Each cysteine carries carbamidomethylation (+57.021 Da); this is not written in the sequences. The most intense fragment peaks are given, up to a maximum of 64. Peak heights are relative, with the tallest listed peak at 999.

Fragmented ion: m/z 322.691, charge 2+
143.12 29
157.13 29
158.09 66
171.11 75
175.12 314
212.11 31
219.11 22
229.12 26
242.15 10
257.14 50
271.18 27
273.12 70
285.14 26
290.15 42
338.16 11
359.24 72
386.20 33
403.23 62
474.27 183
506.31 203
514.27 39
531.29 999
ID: unknown
Observed mass: 643.367 Da

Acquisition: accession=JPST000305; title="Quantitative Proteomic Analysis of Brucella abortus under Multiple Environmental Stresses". Source organism: Brucella abortus. The sample: strain: 104-M; material: cells. enzyme=trypsin. Spectra were acquired on Q Exactive.